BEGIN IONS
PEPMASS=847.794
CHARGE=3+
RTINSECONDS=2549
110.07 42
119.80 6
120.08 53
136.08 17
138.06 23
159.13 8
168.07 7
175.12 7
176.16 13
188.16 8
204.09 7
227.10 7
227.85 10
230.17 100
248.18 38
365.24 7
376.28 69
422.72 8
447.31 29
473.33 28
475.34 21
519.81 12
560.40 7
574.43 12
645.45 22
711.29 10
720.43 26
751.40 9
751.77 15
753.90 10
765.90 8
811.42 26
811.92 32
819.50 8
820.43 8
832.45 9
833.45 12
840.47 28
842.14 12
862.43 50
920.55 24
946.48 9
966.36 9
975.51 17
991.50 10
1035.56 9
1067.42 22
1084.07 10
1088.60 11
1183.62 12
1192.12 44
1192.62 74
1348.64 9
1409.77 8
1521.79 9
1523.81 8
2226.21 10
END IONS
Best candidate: [+229.1629]-SETK[+72.0211]DLLFRDDTVC[+57.0215]LAK[+229.1629] (70%)
Measured neutral mass: 2540.360 Da
Peak labels: 120.08 (F immonium), 230.17 (tag ion), 376.28 (y1), 422.72 (b5-H2O^2+), 447.31 (y2), 560.40 (y3), 720.43 (y4), 753.90 (b10^2+), 811.42 (b11^2+), 811.92 (b11^2+ isotope), 819.50 (y5), 840.47 (y12^2+), 862.43 (b5), 920.55 (y6), 975.51 (b6), 991.50 (b14^2+), 1035.56 (y7), 1088.60 (b7)

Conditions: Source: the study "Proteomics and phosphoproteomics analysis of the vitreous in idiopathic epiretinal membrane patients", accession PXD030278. Organism: Homo sapiens. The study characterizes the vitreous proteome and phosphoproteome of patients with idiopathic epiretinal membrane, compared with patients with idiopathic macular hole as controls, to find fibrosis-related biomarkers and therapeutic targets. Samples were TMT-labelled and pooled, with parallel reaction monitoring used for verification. Sample conditions: material: vitreous humor. The peptides come from proteins digested with trypsin. Spectra from Orbitrap Exploris 480, fragmentation method HCD.